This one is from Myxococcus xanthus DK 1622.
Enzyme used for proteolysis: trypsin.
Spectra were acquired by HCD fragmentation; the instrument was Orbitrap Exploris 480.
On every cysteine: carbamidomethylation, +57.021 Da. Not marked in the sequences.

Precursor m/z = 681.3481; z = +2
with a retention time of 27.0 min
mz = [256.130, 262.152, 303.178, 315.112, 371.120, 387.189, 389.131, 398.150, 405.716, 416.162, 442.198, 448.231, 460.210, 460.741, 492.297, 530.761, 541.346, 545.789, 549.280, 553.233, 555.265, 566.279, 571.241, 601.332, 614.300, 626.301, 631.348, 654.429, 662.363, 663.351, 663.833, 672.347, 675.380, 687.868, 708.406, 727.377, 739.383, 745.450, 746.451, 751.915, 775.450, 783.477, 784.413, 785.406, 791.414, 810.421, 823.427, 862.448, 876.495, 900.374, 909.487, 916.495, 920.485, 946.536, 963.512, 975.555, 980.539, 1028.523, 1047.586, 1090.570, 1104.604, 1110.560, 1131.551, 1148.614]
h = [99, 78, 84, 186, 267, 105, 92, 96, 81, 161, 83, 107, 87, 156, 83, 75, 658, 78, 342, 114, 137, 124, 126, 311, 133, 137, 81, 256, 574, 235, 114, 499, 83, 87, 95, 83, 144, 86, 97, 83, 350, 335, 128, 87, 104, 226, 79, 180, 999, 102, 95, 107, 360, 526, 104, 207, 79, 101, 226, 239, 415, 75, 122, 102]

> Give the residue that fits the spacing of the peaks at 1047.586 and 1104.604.
Difference 57.018, in line with glycine (G) (residue mass 57.021).

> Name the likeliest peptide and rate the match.
CPGTYELPGLVR
Match probability: 99%

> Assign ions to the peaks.
256.13 (PGT internal); 315.11 (b3); 398.15 (b4-H2O); 416.16 (b4); 541.35 (y5); 601.33 (y11^2+); 654.43 (y6); 672.35 (p-H2O^2+); 783.48 (y7); 946.54 (y8); 1047.59 (y9); 1104.60 (y10)
Likely co-fragmented peptide: EGSDVTIITWSR, 2+, precursor 682.35. Ions: 262.15 (y2); 389.13 (b4); 448.23 (y3); 549.28 (y4); 662.36 (y5); 775.45 (y6); 876.50 (y7)